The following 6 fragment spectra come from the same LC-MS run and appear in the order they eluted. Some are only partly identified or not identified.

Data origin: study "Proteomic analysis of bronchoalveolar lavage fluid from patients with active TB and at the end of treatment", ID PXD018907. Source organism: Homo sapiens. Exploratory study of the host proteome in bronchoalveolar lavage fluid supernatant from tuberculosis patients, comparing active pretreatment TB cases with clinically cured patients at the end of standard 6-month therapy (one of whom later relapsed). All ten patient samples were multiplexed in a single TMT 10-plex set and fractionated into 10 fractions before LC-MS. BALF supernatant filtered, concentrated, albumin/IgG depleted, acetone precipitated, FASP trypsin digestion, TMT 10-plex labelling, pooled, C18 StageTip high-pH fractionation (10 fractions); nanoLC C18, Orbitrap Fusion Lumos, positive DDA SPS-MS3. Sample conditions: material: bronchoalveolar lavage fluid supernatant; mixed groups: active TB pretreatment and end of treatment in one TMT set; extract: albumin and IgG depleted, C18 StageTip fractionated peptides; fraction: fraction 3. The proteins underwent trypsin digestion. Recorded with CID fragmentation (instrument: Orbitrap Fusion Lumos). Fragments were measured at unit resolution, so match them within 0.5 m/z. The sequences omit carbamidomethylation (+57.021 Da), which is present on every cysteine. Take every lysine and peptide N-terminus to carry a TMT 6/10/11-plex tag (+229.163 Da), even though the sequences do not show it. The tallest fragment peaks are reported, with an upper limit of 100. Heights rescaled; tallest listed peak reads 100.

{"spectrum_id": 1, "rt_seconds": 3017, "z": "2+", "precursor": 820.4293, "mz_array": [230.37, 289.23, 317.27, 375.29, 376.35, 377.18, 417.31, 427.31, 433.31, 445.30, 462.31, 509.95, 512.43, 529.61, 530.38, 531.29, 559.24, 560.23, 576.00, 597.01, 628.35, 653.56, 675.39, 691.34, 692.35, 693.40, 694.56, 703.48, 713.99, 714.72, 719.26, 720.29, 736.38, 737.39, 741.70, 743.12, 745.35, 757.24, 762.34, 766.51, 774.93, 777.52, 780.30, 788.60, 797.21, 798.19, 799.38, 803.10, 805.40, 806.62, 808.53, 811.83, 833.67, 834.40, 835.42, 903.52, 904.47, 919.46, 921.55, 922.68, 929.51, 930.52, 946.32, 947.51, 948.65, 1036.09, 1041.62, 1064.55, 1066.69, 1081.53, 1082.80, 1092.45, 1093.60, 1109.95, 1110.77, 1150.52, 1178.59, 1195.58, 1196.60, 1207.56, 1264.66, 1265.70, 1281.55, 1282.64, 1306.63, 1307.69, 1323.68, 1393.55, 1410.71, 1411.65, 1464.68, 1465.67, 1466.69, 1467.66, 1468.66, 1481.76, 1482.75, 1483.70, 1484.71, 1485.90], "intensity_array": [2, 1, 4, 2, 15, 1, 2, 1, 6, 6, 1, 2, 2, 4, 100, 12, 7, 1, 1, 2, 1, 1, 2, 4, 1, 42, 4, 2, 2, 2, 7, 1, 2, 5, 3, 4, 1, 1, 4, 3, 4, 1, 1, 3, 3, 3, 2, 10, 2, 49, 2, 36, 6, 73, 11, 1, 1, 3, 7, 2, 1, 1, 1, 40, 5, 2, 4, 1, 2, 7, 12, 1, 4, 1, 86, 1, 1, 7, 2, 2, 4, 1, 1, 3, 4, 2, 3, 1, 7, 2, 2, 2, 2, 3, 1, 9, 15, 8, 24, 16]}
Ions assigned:
y1+ +K	376.35
y2+ +G	433.31
y3+ +P	530.38
y4+ +Y	693.40
y5+ +I	806.62
y6+ +D	921.55
y7+ +C	1081.53
y8+ +N	1195.58
y9+ +Q	1323.68
b1+ +S	317.27
b2+ +Q	445.30
b3+ +N	559.24
b4+ +C	719.26
b5+ +D	834.40
b6+ +I	947.51
b9+ +YPG	1264.66
y3-H2O+	512.43
y5-H2O+	788.60
y9-NH3+	1306.63
b7-NH3+	1093.60
a4+	691.34
a6+	919.46
precursor-H2O++	811.83
y1+ 13C	377.18
b3+ 13C	560.23
y4+ 13C	694.56
b4+ 13C	720.29
b5+ 13C	835.42
y6+ 13C	922.68
b6+ 13C	948.65
y8+ 13C	1196.60
b9+ 13C	1265.70
y9-NH3+ 13C	1307.69
Putative peptide: SQNCDIYPGK (confident, 99%)
Modified residues: only the fixed ones
Calculated monoisotopic mass: 1638.8441 Da
Bond coverage: 9 of 9
Peptide ends: one end was not made by the enzyme
Order not fixed by the main ion series: none

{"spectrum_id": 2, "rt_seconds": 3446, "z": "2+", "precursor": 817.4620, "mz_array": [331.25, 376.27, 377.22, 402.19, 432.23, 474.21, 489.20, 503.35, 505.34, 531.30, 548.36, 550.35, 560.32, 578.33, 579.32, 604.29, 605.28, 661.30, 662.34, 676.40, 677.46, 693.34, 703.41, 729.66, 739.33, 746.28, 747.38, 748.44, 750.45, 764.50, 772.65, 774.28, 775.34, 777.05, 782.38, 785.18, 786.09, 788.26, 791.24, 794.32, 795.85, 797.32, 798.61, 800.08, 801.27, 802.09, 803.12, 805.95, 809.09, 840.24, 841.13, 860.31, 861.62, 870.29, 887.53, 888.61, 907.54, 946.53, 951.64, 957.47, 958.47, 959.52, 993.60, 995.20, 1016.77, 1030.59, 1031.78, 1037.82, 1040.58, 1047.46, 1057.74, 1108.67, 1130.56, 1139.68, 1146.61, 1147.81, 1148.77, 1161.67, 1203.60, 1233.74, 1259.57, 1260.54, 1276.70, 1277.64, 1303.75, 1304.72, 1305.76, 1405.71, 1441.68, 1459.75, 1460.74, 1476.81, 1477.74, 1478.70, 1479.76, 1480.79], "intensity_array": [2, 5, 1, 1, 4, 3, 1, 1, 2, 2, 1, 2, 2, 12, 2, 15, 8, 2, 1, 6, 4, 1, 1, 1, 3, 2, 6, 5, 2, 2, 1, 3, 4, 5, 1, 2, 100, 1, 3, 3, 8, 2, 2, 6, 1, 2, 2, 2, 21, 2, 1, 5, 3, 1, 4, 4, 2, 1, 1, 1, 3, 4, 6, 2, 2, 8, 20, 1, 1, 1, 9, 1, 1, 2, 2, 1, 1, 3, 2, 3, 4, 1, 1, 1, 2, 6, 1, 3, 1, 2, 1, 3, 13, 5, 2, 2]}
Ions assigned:
y1+ +K	376.27
y4+ +GNE	676.40
y5+ +A	747.38
y8+ +GLL	1030.59
b1+ +T	331.25
b4+ +ASD	604.29
b6+ +GL	774.28
b7+ +L	887.53
b8+ +A	958.47
y1+ 13C	377.22
b4+ 13C	605.28
Putative peptide: TASDGLLAGNEK (confident, 99%)
Modified residues: only the fixed ones
Calculated monoisotopic mass: 1632.9088 Da
Bond coverage: 6 of 11
Peptide ends: one end was not made by the enzyme
Order not fixed by the main ion series: A2-D4, G5-L6, G9-E11

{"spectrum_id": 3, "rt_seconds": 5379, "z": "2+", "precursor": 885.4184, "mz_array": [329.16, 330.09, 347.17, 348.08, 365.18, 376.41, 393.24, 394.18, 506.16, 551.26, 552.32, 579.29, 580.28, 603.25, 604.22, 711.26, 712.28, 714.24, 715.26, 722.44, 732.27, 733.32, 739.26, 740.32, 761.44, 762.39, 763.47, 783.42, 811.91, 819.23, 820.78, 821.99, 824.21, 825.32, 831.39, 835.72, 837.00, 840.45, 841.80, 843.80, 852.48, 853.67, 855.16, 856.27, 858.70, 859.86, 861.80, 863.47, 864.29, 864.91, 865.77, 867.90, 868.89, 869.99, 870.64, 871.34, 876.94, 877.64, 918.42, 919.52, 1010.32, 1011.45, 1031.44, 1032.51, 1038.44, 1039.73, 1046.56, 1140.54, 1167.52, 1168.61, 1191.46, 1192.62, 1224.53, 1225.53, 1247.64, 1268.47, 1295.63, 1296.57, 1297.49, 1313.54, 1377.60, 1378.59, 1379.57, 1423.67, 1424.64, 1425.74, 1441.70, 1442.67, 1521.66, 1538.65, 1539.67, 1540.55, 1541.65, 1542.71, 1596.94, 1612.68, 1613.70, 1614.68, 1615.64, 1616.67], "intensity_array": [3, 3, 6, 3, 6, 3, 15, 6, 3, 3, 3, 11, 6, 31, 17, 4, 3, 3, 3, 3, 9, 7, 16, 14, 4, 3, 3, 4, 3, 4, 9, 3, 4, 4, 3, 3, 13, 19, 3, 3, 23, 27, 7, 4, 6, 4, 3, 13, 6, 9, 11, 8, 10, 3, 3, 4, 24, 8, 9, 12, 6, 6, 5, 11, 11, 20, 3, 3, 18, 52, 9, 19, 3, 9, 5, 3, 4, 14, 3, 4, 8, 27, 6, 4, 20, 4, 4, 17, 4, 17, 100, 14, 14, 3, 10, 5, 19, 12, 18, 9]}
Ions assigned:
y3+ +N(deam)GR	347.17
y6+ +GAQ	603.25
y7+ +E	732.27
y8+ +W	918.42
y9+ +L	1031.44
y10+ +C	1191.46
y11+ +W	1377.60
b1+ +Y	393.24
b2+ +W	579.29
b3+ +C	739.26
b4+ +L	852.48
b5+ +W	1038.44
b6+ +E	1167.52
b7+ +G	1224.53
b8+ +A	1295.63
b9+ +Q	1423.67
b10+ +N(deam)	1538.65
y3-H2O+	329.16
y3-NH3+	330.09
y7-H2O+	714.24
y7-NH3+	715.26
b10-NH3+	1521.66
a1+	365.18
a2+	551.26
a3+	711.26
b1+ 13C	394.18
y6+ 13C	604.22
Putative peptide: YWCLWEGAQN(deam)GR (confident, 98%)
Modified residues: deamidation on N10
Calculated monoisotopic mass: 1768.8194 Da
Bond coverage: 10 of 11
Order not fixed by the main ion series: G11-R12

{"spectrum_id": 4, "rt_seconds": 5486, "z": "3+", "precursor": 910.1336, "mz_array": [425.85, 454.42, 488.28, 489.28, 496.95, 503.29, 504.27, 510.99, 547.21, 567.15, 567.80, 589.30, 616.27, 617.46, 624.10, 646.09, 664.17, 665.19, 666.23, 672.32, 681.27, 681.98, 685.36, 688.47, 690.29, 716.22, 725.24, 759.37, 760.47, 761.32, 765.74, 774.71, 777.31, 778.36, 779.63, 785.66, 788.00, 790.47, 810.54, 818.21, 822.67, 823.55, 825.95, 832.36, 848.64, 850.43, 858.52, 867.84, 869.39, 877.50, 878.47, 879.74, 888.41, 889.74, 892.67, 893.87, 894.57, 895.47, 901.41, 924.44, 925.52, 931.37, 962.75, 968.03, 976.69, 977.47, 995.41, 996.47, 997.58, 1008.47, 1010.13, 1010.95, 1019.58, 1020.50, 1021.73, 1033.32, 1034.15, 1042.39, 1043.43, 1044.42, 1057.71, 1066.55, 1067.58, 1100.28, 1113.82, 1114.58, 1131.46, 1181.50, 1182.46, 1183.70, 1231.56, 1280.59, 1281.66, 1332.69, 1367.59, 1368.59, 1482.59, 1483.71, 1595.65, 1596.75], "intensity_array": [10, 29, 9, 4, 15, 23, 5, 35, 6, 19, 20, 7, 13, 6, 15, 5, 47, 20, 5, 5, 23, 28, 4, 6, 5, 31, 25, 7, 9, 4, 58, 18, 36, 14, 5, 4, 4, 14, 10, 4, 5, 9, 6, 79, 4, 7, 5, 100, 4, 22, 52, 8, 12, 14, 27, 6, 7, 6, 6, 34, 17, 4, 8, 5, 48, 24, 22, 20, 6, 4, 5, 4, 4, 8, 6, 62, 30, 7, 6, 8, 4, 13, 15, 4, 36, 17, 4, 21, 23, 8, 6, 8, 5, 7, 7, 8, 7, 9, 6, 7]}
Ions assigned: no assignments
Putative peptide: none found

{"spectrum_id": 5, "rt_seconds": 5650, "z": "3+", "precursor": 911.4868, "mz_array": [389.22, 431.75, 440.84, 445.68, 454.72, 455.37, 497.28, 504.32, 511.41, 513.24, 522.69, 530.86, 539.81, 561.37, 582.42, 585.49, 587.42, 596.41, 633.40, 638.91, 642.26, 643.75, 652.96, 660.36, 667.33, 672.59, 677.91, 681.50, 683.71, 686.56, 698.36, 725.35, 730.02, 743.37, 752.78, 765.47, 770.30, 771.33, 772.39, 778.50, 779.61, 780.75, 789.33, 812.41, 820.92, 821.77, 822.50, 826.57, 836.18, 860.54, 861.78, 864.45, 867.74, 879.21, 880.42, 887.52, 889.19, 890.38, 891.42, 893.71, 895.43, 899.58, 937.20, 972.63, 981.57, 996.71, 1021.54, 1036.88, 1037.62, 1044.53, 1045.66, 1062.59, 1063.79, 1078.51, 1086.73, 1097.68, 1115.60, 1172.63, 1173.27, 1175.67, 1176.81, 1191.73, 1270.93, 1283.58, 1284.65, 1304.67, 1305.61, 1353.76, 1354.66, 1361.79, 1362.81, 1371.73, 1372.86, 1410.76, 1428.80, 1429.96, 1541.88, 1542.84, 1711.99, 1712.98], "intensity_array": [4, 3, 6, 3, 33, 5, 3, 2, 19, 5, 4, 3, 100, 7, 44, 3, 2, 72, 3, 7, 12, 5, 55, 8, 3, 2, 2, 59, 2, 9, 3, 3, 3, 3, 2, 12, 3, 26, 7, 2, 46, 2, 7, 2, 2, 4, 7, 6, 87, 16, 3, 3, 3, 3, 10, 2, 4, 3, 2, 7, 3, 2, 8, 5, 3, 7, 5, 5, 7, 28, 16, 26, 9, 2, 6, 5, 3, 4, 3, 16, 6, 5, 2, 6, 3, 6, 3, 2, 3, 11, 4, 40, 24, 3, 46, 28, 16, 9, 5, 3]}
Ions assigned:
y3+ +TIR	389.22
y4+ +D	504.32
y5+ +G	561.37
y6+ +V	660.36
y8+ +AE	860.54
y9+ +W(ox)	1062.59
y10+ +I	1175.67
y12+ +PV	1371.73
y12++	686.56
y13+ +G	1428.80
y14+ +L	1541.88
y16+ +GI	1711.99
y18++ +HL	981.57
b3+ +GPE	513.24
b6++ +EEH	454.72
b7+ +L	1021.54
b7++	511.41
b8+ +G	1078.51
b8++	539.81
b9+ +I	1191.73
b9++	596.41
b10+ +L	1304.67
b10++	652.96
b11+ +G	1361.79
b11++	681.50
b12++ +P	730.02
b13++ +V	779.61
b14++ +I	836.18
b15++ +W(ox)	937.20
b18++ +AEV	1086.73
b20++ +GD	1172.63
y9-H2O+	1044.53
y12-H2O+	1353.76
y13-H2O+	1410.76
a6+	880.42
b4+ or y6-H2O+	642.26
b5+ or y14++	771.33
y9-H2O+ 13C	1045.66
y9+ 13C	1063.79
y10+ 13C	1176.81
b10+ 13C	1305.61
b11+ 13C	1362.81
y12+ 13C	1372.86
y13+ 13C	1429.96
y14+ 13C	1542.84
y16+ 13C	1712.98
Putative peptide: GPEEEHLGILGPVIW(ox)AEVGDTIR (probable, 90%)
Modified residues: oxidation on W15
Calculated monoisotopic mass: 2731.4384 Da
Bond coverage: 16 of 22
Order not fixed by the main ion series: G1-E3, A16-E17, T21-R23

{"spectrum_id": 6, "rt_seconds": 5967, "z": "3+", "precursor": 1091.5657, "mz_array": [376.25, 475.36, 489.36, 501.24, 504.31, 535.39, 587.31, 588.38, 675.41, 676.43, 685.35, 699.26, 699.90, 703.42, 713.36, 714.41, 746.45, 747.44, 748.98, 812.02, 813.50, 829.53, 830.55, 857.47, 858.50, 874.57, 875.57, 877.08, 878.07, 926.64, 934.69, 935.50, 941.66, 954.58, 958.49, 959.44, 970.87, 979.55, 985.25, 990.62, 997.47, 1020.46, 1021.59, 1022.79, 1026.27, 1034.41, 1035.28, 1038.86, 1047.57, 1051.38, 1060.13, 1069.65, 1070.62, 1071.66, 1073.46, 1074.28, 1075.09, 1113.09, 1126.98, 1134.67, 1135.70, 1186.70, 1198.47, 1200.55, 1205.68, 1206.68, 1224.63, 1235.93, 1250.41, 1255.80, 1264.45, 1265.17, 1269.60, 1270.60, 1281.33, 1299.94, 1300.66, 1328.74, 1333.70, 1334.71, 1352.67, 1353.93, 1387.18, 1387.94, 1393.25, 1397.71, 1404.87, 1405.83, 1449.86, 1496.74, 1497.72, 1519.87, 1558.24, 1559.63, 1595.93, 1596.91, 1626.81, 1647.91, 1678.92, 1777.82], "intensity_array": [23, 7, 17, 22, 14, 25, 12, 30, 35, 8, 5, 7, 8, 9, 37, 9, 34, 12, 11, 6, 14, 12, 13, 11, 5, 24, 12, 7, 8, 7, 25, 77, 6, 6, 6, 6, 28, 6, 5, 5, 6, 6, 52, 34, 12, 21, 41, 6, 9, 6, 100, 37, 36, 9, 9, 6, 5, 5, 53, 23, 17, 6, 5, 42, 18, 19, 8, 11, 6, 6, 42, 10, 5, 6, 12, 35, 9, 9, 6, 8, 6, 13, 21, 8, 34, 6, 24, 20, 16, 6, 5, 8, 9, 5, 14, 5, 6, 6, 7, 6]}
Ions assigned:
y1+ +K	376.25
y2+ +L	489.36
y4+ +GE	675.41
y5+ +A	746.45
y6+ +Q	874.57
y7+ +F	1021.59
y8+ +L	1134.67
y9+ +A	1205.68
y10+ +Q	1333.70
y11+ +A	1404.87
y12+ +D	1519.87
y13+ +Q	1647.91
y24++	1387.18
b2+ +RD	501.24
b4+ +PD	713.36
b7+ +AGI	954.58
b8+ +D	1069.65
b8++	535.39
b9+ +E	1198.47
b10+ +A	1269.60
b11+ +Q	1397.71
b11++	699.26
b12+ +V	1496.74
b12++	748.98
b13++ +E	813.50
b16++ +QDA	970.87
b17++ +Q	1034.41
b19++ +AL	1126.98
b20++ +F	1200.55
b21++ +Q	1264.45
b22++ +A	1299.94
y6-NH3+	857.47
a4+	685.35
y4+ 13C	676.43
b4+ 13C	714.41
y5+ 13C	747.44
y6-NH3+ 13C	858.50
y6+ 13C	875.57
y8+ 13C	1135.70
y11+ 13C	1405.83
b12+ 13C	1497.72
Putative peptide: RDPDAGIDEAQVEQDAQALFQAGELK (confident, 99%)
Modified residues: only the fixed ones
Calculated monoisotopic mass: 3271.6726 Da
Bond coverage: 20 of 25
Peptide ends: one end was not made by the enzyme
Order not fixed by the main ion series: R1-D2, P3-D4, A5-I7, G23-E24